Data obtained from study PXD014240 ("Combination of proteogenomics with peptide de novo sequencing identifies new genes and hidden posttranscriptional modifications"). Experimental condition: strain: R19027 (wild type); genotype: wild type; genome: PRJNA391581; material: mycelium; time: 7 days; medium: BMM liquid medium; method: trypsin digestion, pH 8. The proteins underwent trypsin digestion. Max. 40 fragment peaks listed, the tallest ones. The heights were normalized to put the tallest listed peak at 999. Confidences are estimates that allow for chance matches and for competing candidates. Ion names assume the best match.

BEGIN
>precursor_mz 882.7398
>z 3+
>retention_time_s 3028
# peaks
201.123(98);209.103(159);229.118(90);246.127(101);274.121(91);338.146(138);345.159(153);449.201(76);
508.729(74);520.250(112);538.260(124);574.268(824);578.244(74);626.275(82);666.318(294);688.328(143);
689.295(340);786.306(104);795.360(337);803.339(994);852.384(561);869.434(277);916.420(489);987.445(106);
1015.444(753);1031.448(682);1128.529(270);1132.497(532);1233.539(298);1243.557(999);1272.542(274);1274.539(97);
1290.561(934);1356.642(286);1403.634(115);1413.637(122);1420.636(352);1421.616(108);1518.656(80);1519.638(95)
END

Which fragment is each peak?
574.268,y5
689.295,y6 +D
803.339,y7 +N
916.420,y8 +I
1031.448,y9 +D
1132.497,y10 +T
1233.539,y11 +T
1290.561,y12 +G
1403.634,y13 +I
209.103,b2 +AH
338.146,b3 +E
538.260,b5 +SL
666.318,b6 +Q
795.360,b7 +E
852.384,b8 +G
1015.444,b9 +Y
1128.529,b10 +L
1243.557,b11 +D
1356.642,b12 +I
786.306,y7-NH3
1272.542,y12-H2O
520.250,b5-H2O
987.445,a9
201.123,int SL
229.118,int LD
449.201,int GYLD

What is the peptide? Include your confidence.
AHESLQEGYLDIGTTDINDGNNNR (firm)

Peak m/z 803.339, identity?
The identity of the m/z 803.339 peak is y7: the last 7 residues (NDGNNNR), charge 1+.

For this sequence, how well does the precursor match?
The calculated value is m/z 882.7391, and the resulting error is +0.8 ppm.

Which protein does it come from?
Neutral ceramidase (SMACR_03841, A0A8S9A0L2), residues 213 to 236.